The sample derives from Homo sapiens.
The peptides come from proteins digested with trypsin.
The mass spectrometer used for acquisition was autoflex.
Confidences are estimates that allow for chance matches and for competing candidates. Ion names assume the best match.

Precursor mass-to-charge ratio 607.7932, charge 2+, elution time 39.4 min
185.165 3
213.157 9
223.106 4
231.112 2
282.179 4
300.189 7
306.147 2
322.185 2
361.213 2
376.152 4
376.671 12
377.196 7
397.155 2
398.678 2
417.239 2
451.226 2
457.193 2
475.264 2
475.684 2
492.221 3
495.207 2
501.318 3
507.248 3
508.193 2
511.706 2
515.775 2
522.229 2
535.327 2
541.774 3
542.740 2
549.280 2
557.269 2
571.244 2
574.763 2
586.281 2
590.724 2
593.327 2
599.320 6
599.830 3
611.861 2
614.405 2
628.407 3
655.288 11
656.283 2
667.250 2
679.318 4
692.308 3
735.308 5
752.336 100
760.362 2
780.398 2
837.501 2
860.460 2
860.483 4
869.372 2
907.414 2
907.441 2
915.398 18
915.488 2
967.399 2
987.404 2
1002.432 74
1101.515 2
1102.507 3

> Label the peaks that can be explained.
y_3+ at 377.20 | y_4+ at 492.22 | y_5+ at 655.29 | y_6+ at 752.34 | y_6++ at 376.67 | y_7+ at 915.40 | y_8+ at 1002.43 | y_9+ at 1101.52 | b_2+ at 213.16 | b_3+ at 300.19 | y_6-NH3+ at 735.31 | y_9-NH3++ at 542.74 | b_3-H2O+ at 282.18 | a_2+ at 185.17

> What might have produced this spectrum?
- LVSYPYDMAR: 0.99